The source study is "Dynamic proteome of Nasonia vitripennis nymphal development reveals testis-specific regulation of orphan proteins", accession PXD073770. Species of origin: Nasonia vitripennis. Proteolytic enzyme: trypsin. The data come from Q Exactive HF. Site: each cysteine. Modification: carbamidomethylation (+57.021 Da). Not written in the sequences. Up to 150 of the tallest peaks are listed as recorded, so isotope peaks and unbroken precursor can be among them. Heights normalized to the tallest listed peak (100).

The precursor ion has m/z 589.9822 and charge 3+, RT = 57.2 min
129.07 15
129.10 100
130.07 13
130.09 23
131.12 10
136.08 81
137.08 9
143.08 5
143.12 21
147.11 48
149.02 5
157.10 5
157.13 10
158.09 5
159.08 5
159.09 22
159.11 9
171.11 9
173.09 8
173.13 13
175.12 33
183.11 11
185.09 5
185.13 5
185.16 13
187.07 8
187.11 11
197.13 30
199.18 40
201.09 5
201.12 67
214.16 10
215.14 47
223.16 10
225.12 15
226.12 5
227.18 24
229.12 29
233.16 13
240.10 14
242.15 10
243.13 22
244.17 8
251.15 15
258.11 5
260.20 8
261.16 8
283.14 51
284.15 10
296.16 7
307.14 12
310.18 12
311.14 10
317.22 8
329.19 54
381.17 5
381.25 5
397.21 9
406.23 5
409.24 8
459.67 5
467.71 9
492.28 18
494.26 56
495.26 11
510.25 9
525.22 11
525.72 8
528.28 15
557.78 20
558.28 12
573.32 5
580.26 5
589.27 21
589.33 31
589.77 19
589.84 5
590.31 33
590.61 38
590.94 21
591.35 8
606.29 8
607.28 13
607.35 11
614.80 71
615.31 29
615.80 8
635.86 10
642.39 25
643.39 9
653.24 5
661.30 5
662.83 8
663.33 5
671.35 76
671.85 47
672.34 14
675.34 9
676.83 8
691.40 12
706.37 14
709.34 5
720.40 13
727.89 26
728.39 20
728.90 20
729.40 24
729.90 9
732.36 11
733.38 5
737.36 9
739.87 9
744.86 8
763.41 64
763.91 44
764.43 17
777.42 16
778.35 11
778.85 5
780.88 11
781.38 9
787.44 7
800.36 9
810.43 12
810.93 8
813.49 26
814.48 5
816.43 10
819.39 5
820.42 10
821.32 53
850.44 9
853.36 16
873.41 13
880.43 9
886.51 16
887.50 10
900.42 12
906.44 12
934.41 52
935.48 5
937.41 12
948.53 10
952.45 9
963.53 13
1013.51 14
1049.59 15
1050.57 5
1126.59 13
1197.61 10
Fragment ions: 158.09 -> y1-NH3 | 175.12 -> y1 | 215.14 -> a2 | 225.12 -> b2-H2O | 243.13 -> b2 | 296.16 -> b3-H2O | 329.19 -> y3 | 409.24 -> b4-H2O | 557.78 -> y10²⁺ | 606.29 -> y11-NH3²⁺ | 614.80 -> y11²⁺ | 615.31 -> y11²⁺ iso1 | 615.80 -> y11²⁺ iso2 | 662.83 -> y12-NH3²⁺ | 671.35 -> y12²⁺ | 671.85 -> y12²⁺ iso1 | 672.34 -> y12²⁺ iso2 | 727.89 -> y13²⁺ | 728.39 -> y13²⁺ iso1 | 763.41 -> y14²⁺ | 763.91 -> y14²⁺ iso1
Peptide call: ELALLNGTLRENDGPR
Estimated confidence: good, 90%
Not ruled out: none
Formula: C74H126N24O26; Theoretical neutral mass: 1766.9275 Da; Precursor error: -1.5 ppm; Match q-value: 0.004; Source protein: Branchpoint-bridging protein (A0A7M7QAY1); Observed mass: 1766.925 Da